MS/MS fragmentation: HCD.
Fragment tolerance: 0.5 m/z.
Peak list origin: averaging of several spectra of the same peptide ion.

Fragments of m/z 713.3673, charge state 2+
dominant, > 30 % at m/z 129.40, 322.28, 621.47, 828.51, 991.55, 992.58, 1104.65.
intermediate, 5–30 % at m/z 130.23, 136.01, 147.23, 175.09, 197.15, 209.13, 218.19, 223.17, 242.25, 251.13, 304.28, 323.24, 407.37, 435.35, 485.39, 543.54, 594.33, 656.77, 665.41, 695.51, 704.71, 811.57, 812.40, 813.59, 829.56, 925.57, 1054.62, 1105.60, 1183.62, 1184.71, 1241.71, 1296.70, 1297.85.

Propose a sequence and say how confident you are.
IAHLYYAQYQR
Chance of being right: 99%
Other possibilities: none found

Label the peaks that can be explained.
- 175.09: y1+
- 594.33: y4+
- 665.41: y5+
- 828.51: y6+
- 991.55: y7+
- 1104.65: y8+
- 1241.71: y9+
- 621.47: y9++
- 656.77: y10++
- 322.28: b3+
- 435.35: b4+
- 304.28: b3-H2O+
- 407.37: a4+
- 136.01: imm(Y)
- 829.56: y6+ isotope
- 992.58: y7+ isotope

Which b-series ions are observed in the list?
b3 and b4.